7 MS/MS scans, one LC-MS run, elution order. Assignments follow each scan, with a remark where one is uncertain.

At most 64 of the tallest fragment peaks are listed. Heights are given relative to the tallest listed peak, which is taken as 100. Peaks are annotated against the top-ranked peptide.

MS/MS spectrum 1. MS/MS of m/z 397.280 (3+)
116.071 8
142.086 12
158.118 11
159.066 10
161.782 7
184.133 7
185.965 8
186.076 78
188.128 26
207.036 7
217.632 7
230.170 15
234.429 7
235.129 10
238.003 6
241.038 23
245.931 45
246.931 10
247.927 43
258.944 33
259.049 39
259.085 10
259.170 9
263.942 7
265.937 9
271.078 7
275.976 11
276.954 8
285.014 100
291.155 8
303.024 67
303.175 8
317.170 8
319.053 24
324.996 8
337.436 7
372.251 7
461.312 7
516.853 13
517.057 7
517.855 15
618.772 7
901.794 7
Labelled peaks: nothing assigned
Candidate: no confident match

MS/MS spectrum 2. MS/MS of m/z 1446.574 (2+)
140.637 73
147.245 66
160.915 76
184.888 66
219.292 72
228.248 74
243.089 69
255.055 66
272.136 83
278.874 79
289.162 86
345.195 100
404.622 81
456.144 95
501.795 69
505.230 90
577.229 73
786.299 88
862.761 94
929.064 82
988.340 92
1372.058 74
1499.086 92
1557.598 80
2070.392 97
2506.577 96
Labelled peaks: 289.162 = y2+ +NR, 345.195 = b1+ +[TMT6plex]-D, 505.230 = b2+ +C[Carbamidomethyl], 272.136 = y2-NH3+
Candidate: [TMT6plex]-DC[Carbamidomethyl]PQEC[Carbamidomethyl]DC[Carbamidomethyl]PPNFPTAM[Oxidation]YC[Carbamidomethyl]DNR
Match probability: 0.60
Runners-up: something unlisted - 0.40

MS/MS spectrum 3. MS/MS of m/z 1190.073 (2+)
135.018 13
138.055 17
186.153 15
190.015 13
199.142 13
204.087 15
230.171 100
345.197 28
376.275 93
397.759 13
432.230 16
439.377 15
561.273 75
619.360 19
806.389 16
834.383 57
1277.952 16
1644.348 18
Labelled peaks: 376.275 = y1+ +K[TMT6plex], 619.360 = y3+ +QD, 345.197 = b1+ +[TMT6plex]-D, 432.230 = b2+ +S, 561.273 = b3+ +E, 834.383 = b5+ +WS, 806.389 = a5+, 230.171 = whole tag
Candidate: [TMT6plex]-DSEWSLGESPAGGEEQDK[TMT6plex]
Match probability: 0.90
Chemical formula: C95[13C]8H157N23[15N]2O39; Theoretical neutral mass: 2378.1280 Da; Protein: MyBP-C slow (Mybpc1, G0YZM8)

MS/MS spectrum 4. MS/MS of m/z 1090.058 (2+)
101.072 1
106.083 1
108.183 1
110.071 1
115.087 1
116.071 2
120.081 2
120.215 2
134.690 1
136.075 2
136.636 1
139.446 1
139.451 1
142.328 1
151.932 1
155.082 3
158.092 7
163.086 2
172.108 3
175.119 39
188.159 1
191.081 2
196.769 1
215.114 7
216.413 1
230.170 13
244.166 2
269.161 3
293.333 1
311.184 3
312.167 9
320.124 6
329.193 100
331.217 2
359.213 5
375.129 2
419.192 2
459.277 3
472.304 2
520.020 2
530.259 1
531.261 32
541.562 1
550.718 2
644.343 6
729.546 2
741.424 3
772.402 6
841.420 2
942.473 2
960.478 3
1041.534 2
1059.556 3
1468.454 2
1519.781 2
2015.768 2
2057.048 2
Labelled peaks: 175.119 = y1+ +R, 329.193 = y3+ +PG, 741.424 = y7+, 359.213 = b1+ +[TMT6plex]-E, 531.261 = b3+ +GD, 644.343 = b4+ +I, 772.402 = b5+ +Q, 960.478 = b7+ +ST, 1059.556 = b8+ +V, 158.092 = y1-NH3+, 215.114 = y2-NH3+, 311.184 = y3-H2O+, 312.167 = y3-NH3+, 841.420 = b6-H2O+, 942.473 = b7-H2O+, 1041.534 = b8-H2O+, 331.217 = a1+, 155.082 = int. PG, 101.072 = immonium Q, 136.075 = immonium Y, 230.170 = whole tag
Candidate: [TMT6plex]-EGDIQSTVTYDLALDPGR
Match probability: 0.99
Chemical formula: C91[13C]4H152N23[15N]O34; Theoretical neutral mass: 2178.1007 Da

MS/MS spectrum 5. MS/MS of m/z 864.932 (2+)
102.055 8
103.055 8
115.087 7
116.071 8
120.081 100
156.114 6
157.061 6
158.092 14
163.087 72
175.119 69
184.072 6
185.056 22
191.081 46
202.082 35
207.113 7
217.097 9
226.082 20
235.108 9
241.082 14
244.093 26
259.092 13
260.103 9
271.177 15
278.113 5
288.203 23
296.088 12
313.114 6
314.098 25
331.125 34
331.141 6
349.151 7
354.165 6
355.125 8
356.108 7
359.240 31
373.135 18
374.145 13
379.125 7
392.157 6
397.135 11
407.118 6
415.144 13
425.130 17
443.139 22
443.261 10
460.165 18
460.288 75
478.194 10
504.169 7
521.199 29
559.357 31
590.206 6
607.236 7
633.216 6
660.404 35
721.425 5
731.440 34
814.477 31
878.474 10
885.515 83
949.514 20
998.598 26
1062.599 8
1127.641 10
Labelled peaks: nothing assigned
Candidate: no reliable match

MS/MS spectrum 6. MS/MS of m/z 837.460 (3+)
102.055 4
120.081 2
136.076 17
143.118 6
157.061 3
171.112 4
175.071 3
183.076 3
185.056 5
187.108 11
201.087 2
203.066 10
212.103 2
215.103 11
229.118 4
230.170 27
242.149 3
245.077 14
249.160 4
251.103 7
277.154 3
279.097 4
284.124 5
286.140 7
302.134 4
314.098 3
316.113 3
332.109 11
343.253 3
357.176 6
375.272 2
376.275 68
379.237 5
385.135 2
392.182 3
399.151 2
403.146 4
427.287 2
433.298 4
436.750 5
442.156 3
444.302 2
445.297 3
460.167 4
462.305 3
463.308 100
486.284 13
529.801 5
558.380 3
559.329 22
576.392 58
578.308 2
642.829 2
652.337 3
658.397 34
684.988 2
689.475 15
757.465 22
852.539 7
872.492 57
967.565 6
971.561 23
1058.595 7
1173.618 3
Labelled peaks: 376.275 = y1+ +K[TMT6plex], 463.308 = y2+ +S, 576.392 = y3+ +L, 689.475 = y4+ +L, 852.539 = y5+ +Y, 967.565 = y6+ +D, 343.253 = b1+ +[TMT6plex]-L, 444.302 = b2+ +T, 559.329 = b3+ +D, 658.397 = b4+ +V, 757.465 = b5+ +V, 872.492 = b6+ +D, 971.561 = b7+ +V, 1058.595 = b8+ +S, 1173.618 = b9+ +D, 445.297 = y2-H2O+, 558.380 = y3-H2O+, 143.118 = int. GL-CO, 171.112 = int. GL, 175.071 = int. SD-CO, 183.076 = int. EA-H2O, 185.056 = int. SD-H2O, 187.108 = int. VS, 201.087 = int. EA, 203.066 = int. SD, 215.103 = int. DV, 229.118 = int. LD, 242.149 = int. AGL, 245.077 = int. DE, 249.160 = int. YL-CO, 251.103 = int. DY-CO, 277.154 = int. YL, 279.097 = int. DY, 284.124 = int. DVS-H2O, 286.140 = int. GLD, 302.134 = int. DVS, 314.098 = int. SDE-H2O, 316.113 = int. DEA, 332.109 = int. SDE, 357.176 = int. AGLD, 392.182 = int. LDY, 403.146 = int. SDEA, 102.055 = immonium E, 136.076 = immonium Y, 230.170 = whole tag
Candidate: [TMT6plex]-LTDVVDVSDEAGLDYLLSK[TMT6plex]
Match probability: 0.99
Chemical formula: C106[13C]8H186N22[15N]2O38; Theoretical neutral mass: 2509.3569 Da; Protein: Synemin (Synm, Q70IV5)

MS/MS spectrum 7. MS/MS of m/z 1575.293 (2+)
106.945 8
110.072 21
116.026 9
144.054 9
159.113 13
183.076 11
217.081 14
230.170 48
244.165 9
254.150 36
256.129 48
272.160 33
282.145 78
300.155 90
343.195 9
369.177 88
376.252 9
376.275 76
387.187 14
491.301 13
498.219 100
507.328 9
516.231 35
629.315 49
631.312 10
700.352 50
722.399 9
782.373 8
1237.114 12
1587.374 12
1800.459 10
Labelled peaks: 376.275 = y1+ +K[TMT6plex], 491.301 = y2+ +D, 300.155 = b3+ +[Acetyl]-ASV, 387.187 = b4+ +S, 516.231 = b5+ +E, 629.315 = b6+ +L, 700.352 = b7+ +A, 183.076 = b2-H2O+, 282.145 = b3-H2O+, 369.177 = b4-H2O+, 498.219 = b5-H2O+, 272.160 = a3+, 217.081 = int. SE, 110.072 = immonium H, 230.170 = whole tag
Candidate: [Acetyl]-ASVSELAC[Carbamidomethyl]IYSALILHDDEVTVTEDK[TMT6plex]
Match probability: 0.90
Chemical formula: C134[13C]4H222N31[15N]O49S; Theoretical neutral mass: 3148.5689 Da; Protein: Large ribosomal subunit protein P1 (Rplp1, P47955)

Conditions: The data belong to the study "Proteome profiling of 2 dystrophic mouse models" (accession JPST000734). Species: Mus musculus. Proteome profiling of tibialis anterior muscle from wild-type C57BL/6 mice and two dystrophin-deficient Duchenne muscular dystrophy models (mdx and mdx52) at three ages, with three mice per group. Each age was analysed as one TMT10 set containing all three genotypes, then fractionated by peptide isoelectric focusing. Experimental condition: strain: C57BL/6 background; material: tibialis anterior muscle; health: mixed: healthy and Duchenne muscular dystrophy models; multiplexed genotypes: wild type, mdx, mdx52 (3 mice each); fraction: IEF fraction 01. Proteins were proteolysed with trypsin. Run on Q Exactive, fragmented with HCD.